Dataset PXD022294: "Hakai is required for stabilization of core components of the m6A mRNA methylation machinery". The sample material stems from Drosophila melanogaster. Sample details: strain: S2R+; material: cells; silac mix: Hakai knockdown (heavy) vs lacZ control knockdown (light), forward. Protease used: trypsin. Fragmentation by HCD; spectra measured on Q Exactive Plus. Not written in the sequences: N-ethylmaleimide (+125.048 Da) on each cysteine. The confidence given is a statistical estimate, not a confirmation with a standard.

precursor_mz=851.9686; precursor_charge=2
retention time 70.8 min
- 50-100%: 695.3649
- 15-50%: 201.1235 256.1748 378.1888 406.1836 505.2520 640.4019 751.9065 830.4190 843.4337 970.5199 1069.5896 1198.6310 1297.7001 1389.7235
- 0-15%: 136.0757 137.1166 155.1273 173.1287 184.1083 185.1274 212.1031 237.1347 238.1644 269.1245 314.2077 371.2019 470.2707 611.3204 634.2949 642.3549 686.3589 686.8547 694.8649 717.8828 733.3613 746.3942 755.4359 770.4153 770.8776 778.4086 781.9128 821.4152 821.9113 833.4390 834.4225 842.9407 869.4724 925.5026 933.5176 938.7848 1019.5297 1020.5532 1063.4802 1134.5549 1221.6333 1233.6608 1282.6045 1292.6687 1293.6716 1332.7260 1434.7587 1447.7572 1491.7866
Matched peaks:
* 137.1166 = y1-H2O
* 155.1273 = y1
* 173.1287 = a2
* 201.1235 = b2
* 238.1644 = y2-H2O
* 256.1748 = y2
* 314.2077 = b3
* 371.2019 = y3
* 470.2707 = y4
* 611.3204 = y11²⁺
* 642.3549 = y6
* 686.3589 = y13-H2O²⁺
* 686.8547 = y13-NH3²⁺
* 695.3649 = y13²⁺
* 751.9065 = y14²⁺
* 770.4153 = y7
* 933.5176 = b9
* 1020.5532 = y9
* 1221.6333 = y11
* 1233.6608 = b12
* 1292.6687 = y12
* 1293.6716 = y12 isotope
* 1332.7260 = b13
* 1389.7235 = y13
* 1447.7572 = b14
Suggested sequence: SLLPASNHLQTAVDTK(+8.01)
Conf.: firm
Next best: none in contention
Mods: a heavy SILAC label on K16
Chemical formula: C67[13C]6H123N19[15N]2O25
Monoisotopic mass: 1701.9141 Da
Cleavages seen: 11 of 15
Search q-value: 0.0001
Species: Drosophila melanogaster
Measured neutral mass: 1701.923 Da
Residues the ladder does not order: S1-L2, S6-N7, H8-L9, T11-A12